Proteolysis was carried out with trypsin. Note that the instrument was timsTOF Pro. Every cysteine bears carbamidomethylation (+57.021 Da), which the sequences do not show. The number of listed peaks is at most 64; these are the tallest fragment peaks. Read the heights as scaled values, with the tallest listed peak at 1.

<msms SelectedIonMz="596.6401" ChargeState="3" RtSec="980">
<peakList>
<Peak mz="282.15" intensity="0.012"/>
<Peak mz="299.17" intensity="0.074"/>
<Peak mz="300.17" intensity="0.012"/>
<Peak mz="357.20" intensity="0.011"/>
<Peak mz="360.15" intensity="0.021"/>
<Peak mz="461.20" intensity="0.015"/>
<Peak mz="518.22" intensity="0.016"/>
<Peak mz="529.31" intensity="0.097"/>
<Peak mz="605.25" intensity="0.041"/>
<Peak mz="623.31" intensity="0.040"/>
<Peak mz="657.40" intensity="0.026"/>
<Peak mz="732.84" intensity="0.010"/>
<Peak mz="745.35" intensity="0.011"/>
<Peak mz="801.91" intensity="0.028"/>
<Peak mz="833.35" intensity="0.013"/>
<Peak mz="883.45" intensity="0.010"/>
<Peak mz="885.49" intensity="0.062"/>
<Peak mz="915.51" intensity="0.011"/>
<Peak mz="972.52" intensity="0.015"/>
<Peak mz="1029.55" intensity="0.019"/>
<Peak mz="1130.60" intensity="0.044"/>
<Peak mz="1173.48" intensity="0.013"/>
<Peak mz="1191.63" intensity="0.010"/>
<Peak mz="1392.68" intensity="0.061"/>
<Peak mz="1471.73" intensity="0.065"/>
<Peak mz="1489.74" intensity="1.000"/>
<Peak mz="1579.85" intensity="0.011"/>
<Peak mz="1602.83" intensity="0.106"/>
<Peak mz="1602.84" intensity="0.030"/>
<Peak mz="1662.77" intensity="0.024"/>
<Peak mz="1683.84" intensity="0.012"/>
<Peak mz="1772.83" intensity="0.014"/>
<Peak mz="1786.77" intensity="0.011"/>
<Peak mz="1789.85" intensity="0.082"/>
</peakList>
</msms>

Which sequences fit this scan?
  NAIPFDTGSPMKPSGIR (0.99)

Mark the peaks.
282.15: b3-NH3, 299.17: b3, 357.20: internal PMK, 360.15: internal PFD, 461.20: internal PFDT, 518.22: internal PFDTG, 529.31: y5, 605.25: internal PFDTGS, 623.31: y12++, 657.40: y6, 801.91: y15++, 885.49: y8, 972.52: y9, 1029.55: y10, 1130.60: y11, 1392.68: y13, 1471.73: y14-H2O, 1489.74: y14, 1602.83: y15

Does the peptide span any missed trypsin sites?
Count: 0.

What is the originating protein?
Serine hydroxymethyltransferase (glyA, B2UM06), residues 490 to 506.

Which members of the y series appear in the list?
y5, y6, y8, y9, y10, y11, y12, y13, y14 and y15.